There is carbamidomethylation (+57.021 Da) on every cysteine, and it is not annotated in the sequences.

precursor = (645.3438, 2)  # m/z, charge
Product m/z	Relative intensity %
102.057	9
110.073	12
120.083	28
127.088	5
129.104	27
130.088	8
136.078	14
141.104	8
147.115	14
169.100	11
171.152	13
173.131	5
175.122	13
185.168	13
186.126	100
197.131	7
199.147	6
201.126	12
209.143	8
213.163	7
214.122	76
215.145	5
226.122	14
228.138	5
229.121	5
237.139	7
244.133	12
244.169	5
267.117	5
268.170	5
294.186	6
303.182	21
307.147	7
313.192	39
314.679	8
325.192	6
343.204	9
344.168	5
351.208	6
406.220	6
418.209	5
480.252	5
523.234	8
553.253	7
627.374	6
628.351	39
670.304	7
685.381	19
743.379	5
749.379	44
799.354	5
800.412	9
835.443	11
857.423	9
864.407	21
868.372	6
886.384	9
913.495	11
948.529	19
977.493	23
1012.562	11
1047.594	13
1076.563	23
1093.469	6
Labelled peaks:
* 147.115 = y1 +K
* 307.147 = y2 +C
* 406.220 = y3 +V
* 553.253 = y4 +M(+15.99)
* 749.379 = y6 +PV
* 864.407 = y7 +D
* 977.493 = y8 +I
* 1076.563 = y9 +V
* 214.122 = b2 +NV
* 313.192 = b3 +V
* 129.104 = y1-H2O
* 130.088 = y1-NH3
* 685.381 = y6-CH4SO
* 800.412 = y7-CH4SO
* 913.495 = y8-CH4SO
* 1012.562 = y9-CH4SO
* 186.126 = a2
* 171.152 = internal VV-CO
* 185.168 = internal VI-CO
* 197.131 = internal PV
* 199.147 = internal VV
* 201.126 = internal ID-CO
* 213.163 = internal VI
* 229.121 = internal ID
* 344.168 = internal PVM(+15.99)
Assignment: NVVIDPVM(+15.99)VCK (99%)
Mods: oxidation on M8 | Chemical formula: C55H96N14O17S2 | Monoisotopic mass: 1288.6519 Da | Share of listed intensity explained: 57% | Backbone bonds with an ion: 8 of 10 | Observed mass: 1288.673 Da | Residues the ladder does not order: N1-V2, P6-V7

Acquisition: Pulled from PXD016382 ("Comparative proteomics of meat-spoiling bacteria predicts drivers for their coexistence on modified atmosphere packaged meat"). Recorded for this sample: material: bacterial cells; medium: meat simulation medium; time: exponential growth phase. The proteins underwent trypsin digestion. Measured on Q Exactive HF-X (HCD).